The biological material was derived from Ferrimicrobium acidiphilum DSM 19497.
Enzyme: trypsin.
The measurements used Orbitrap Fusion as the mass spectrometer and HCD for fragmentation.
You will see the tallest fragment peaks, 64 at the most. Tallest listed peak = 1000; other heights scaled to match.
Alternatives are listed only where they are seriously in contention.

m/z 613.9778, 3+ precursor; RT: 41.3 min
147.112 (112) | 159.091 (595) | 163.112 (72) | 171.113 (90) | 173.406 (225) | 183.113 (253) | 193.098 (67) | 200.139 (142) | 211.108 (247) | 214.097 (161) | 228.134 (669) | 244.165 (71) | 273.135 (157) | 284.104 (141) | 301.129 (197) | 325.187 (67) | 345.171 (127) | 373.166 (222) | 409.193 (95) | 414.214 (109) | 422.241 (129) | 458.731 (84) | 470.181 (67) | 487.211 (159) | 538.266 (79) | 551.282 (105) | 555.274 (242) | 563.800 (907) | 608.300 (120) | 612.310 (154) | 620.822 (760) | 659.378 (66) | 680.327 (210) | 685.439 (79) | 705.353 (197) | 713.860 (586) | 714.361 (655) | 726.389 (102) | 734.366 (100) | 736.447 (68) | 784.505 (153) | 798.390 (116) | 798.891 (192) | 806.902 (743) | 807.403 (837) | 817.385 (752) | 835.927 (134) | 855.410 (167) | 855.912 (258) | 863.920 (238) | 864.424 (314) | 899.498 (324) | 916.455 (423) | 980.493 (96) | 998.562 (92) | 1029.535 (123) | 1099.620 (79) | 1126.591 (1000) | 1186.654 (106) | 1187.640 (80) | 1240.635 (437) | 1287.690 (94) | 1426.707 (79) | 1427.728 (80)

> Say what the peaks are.
147.112 y1+, 422.241 y3+, 551.282 y4+, 680.327 y5+, 817.385 y6+, 409.193 y6++, 916.455 y7+, 458.731 y7++, 1029.535 y8+, 1126.591 y9+, 563.800 y9++, 1240.635 y10+, 620.822 y10++, 1426.707 y11+, 713.860 y11++, 806.902 y12++, 538.266 y12+++, 863.920 y13++, 228.134 b2+, 414.214 b3+, 612.310 y10-NH3++, 705.353 y11-NH3++, 798.390 y12-NH3++, 855.410 y13-NH3++, 211.108 b2-NH3+, 200.139 a2+, 608.300 precursor-NH3+++, 273.135 int. NW-CO, 301.129 int. NW, 325.187 int. NPL, 345.171 int. WW-CO, 373.166 int. WW, 487.211 int. NWW, 159.091 imm W, 714.361 y11++ 13C, 798.891 y12-NH3++ 13C, 807.403 y12++ 13C, 855.912 y13-NH3++ 13C, 864.424 y13++ 13C

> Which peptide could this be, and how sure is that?
* LNWWNPLVHEEFQK, secure, 99%